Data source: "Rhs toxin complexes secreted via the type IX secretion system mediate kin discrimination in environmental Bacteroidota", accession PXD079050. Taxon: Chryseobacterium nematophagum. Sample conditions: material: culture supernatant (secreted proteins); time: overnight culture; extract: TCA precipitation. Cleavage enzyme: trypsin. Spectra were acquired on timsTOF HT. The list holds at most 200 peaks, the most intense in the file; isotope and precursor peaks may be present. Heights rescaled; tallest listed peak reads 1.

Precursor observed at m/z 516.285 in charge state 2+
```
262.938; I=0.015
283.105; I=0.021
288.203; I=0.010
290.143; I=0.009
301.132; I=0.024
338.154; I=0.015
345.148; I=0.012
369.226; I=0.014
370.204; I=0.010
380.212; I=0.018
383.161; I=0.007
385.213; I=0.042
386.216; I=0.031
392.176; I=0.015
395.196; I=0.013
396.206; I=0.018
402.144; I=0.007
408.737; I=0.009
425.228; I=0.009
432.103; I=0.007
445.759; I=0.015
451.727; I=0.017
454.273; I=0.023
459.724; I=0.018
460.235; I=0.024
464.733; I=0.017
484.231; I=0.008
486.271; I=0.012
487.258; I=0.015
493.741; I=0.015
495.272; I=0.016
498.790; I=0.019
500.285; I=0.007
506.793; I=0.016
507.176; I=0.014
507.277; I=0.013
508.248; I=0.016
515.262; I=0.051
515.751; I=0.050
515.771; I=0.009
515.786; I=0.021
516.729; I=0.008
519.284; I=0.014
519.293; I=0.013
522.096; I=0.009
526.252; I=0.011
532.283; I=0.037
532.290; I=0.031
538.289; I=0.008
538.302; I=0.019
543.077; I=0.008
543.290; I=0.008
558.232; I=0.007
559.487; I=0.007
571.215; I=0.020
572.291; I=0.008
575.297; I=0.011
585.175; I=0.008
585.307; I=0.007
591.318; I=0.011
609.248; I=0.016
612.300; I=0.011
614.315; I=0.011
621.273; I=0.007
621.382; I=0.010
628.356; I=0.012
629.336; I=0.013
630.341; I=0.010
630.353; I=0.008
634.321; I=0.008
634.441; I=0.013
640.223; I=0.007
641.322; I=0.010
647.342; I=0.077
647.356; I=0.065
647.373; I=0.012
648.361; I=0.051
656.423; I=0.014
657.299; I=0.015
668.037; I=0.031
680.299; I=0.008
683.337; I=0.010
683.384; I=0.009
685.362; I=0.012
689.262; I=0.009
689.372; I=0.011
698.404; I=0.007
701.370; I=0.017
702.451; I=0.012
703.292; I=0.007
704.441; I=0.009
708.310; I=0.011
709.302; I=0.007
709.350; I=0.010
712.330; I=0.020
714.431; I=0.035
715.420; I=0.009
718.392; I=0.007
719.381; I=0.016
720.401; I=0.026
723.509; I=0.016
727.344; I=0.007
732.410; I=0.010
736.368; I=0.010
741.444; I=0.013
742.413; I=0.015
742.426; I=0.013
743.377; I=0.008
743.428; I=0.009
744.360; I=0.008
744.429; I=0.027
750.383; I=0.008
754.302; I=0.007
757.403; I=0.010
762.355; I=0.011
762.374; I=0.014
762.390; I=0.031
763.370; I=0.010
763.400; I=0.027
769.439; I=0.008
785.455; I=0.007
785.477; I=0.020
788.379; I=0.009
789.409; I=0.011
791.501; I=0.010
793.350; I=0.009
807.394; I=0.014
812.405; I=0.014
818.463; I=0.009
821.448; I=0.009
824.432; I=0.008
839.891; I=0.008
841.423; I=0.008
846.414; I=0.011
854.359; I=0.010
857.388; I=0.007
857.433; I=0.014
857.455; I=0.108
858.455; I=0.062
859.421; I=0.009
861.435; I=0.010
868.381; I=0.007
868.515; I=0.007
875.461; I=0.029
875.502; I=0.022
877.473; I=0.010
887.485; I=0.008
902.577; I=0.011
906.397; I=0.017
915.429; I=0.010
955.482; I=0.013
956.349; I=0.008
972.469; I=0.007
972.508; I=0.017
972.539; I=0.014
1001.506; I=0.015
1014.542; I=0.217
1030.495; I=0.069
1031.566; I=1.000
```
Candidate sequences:
- RLDFPLDR, probable, 90%
Elemental formula: C46H74N14O13; Matched intensity: 41%; Protein: Thiamine diphosphokinase (D1632_06845, A0A3M7LF83); Organism: Chryseobacterium nematophagum; Neutral mass: 1030.555 Da; Order taken from the database: none
Annotation:
y2: 290.143
b3: 385.213
y4: 500.285
precursor-H2O^2+: 507.277
b4: 532.290
b5: 629.336
b5 13C: 630.341
y5: 647.356
y5 13C: 648.361
a6: 714.431
b6: 742.426
b6 13C: 743.428
y6-H2O: 744.360
y6: 762.374
b7: 857.455
b7 13C: 858.455
y7: 875.461
precursor: 1031.566